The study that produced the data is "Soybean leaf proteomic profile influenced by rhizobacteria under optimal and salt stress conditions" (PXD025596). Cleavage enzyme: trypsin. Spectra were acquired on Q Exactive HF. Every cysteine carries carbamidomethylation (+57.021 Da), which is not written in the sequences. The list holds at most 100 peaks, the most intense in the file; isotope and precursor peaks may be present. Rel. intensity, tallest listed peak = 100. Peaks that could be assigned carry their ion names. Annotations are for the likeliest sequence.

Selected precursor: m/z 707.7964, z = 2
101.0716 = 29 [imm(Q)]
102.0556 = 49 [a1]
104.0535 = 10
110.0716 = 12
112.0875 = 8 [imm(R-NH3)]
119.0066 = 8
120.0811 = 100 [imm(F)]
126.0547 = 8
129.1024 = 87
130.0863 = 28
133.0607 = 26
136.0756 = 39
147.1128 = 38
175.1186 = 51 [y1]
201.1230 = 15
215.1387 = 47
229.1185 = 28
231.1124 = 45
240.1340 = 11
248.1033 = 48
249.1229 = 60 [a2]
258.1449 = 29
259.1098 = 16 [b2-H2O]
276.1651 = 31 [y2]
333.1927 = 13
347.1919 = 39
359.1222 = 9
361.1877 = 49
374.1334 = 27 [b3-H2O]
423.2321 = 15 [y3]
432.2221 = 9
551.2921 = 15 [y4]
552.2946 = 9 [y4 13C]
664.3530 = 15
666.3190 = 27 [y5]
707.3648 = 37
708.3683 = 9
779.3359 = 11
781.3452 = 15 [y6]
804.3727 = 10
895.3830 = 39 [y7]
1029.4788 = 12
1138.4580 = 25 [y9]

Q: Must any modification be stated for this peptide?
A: No.

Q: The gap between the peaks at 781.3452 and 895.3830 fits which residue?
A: Observed 114.0378, residue mass 114.0429, matched to asparagine (N).

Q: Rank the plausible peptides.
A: EFDQNDDQFTR (99%)

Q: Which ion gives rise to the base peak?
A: The peak at m/z 120.0811 is imm(F): the immonium ion of phenylalanine.

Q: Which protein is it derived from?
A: RNA helicase (LOC100789516, I1NBL1), residues 87 to 97.